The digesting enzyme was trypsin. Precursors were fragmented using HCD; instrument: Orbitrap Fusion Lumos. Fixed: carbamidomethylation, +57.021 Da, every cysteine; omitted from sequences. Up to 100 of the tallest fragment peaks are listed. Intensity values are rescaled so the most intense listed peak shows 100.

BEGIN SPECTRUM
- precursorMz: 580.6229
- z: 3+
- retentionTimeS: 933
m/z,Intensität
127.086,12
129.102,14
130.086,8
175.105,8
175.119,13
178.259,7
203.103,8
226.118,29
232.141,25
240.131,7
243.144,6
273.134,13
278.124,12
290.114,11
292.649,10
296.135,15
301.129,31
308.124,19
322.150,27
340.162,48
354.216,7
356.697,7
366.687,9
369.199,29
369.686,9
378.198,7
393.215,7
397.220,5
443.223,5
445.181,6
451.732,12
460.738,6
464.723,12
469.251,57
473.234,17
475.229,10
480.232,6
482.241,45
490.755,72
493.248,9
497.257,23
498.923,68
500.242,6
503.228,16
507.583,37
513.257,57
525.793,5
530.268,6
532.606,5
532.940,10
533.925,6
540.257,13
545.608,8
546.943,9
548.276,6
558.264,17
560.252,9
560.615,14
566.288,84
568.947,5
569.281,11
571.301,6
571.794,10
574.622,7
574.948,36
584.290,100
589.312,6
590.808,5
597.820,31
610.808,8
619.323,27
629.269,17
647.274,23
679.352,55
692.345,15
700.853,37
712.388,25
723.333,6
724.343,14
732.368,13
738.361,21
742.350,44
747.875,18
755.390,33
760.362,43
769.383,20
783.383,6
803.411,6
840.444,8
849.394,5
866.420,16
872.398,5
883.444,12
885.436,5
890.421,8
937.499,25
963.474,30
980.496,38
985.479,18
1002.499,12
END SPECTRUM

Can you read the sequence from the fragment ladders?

Precursor record: m/z 580.6229 | charge 3+ | neutral mass 1738.847 Da.

y ions, from the C-terminus, starting at water plus a proton (19.018):
y1 175.119: +156.101 = R
y2 232.141: +57.022 = G
y3 369.199: +137.058 = H
y4 497.257: +128.058 = Q
y5 584.290: +87.033 = S
y6 755.390: +171.100 = K(+43.01)
y7 883.444: +128.054 = Q
y8 980.496: +97.052 = P
The gap from the last y ion to the whole peptide (MH+) is 759.36, which corresponds to a gap, left open

The b series goes from the N-terminus, and its starting value is a proton (1.007):
b2 203.103: +202.096 = possibly A + M, or T + T
b3 340.162: +137.059 = H
b4 503.228: +163.066 = Y
b5 560.252: +57.024 = G
b6 647.274: +87.022 = S
b7 760.362: +113.088 = L/I
b9 985.479: +225.117 = possibly P + Q

So far the sequence reads (202.096 Da)HYGSLPQK(carb)SQHGR, with masses in place of the unread parts. Any L could be I.

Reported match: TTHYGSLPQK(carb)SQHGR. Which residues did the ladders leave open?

202.096 = TT (calculated 202.095)
Its calculated mass is 1738.850 Da, and the precursor gives 1738.847.

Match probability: 90%
Identified fragments:
175.105: a2
175.119: y1
203.103: b2
226.118: int. PQ
232.141: y2
273.134: int. HY-CO
290.114: int. YGS-H2O
292.649: y5 2+
301.129: int. HY
308.124: int. YGS
322.150: b3-H2O
340.162: b3
369.199: y3
369.686: y6-NH3 2+
378.198: y6 2+
397.220: int. PQK(carb)
445.181: int. HYGS
475.229: a4
480.232: y4-NH3
482.241: y8-NH3 2+
490.755: y8 2+
497.257: y4
503.228: b4
513.257: y13 3+
546.943: y14 3+
560.252: b5
574.622: precursor-H2O 3+
574.948: precursor-NH3 3+
584.290: y5
590.808: y10 2+
610.808: y11-NH3 2+
619.323: y11 2+
629.269: b6-H2O
647.274: b6
692.345: y12-NH3 2+
700.853: y12 2+
732.368: a7
738.361: y6-NH3
742.350: b7-H2O
755.390: y6
760.362: b7
769.383: y13 2+
783.383: b14 2+
866.420: y7-NH3
883.444: y7
963.474: y8-NH3
980.496: y8
985.479: b9